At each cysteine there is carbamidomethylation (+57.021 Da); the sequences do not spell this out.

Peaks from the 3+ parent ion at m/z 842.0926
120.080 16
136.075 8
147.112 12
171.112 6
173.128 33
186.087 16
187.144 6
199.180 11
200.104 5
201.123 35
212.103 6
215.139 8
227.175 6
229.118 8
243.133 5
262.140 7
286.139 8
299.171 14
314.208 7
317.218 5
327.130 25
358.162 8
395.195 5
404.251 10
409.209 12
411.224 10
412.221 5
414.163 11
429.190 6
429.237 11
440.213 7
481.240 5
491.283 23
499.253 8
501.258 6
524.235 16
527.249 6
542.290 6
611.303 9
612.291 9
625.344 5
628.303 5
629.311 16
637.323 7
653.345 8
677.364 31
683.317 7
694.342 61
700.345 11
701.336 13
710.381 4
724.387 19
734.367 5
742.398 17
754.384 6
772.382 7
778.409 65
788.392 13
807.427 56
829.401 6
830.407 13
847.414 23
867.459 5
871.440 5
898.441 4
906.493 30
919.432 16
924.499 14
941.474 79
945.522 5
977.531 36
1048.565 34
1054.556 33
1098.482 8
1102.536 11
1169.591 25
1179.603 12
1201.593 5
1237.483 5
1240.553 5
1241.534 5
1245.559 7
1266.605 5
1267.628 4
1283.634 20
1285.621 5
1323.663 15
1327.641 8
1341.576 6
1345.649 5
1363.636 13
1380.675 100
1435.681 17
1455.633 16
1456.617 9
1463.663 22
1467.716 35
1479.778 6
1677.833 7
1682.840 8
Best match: GQLMAQAFPTGVGSMAAVLGLDFDK
How sure: firm, 99%
Theoretical neutral mass: 2523.2502 Da | Error: +2.3 ppm | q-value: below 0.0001 | Neutral mass: 2523.256 Da
Identified fragments:
120.080  imm(F)
147.112  y_1
186.087  b_2
262.140  y_2
286.139  int(GLD)
299.171  b_3
409.209  y_3
412.221  int(PTGVG)
499.253  int(PTGVGS)
524.235  y_4
611.303  b_6-H2O
612.291  b_6-NH3
629.311  b_6
637.323  y_5
683.317  b_7-NH3
694.342  y_6
700.345  b_7
807.427  y_7
829.401  b_8-H2O
847.414  b_8
906.493  y_8
977.531  y_9
1048.565  y_10
1102.536  b_11
1179.603  y_11
1201.593  b_12
1323.663  y_13
1327.641  b_14-H2O
1345.649  b_14
1677.833  y_17
Looks chimeric with: SLLDIEAVTLSPNDLYTWSSGIK (3+), giving b_2 201.123, b_3 314.208, y_3 317.218, y_4 404.251, b_4 429.237, y_5 491.283, y_6 677.364, b_7 742.398, y_7 778.409, y_8 941.474, y_9 1054.556, y_10 1169.591, y_11 1283.634, y_12 1380.675, y_13 1467.716

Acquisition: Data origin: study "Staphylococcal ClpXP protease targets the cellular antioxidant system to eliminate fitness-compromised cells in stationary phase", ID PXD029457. The sample was obtained from Staphylococcus aureus. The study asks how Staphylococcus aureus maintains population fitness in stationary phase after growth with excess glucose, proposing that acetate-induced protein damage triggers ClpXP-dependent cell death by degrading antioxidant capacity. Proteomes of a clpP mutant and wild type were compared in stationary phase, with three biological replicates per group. Proteolysis: trypsin. Instrument of acquisition: Orbitrap Fusion Lumos.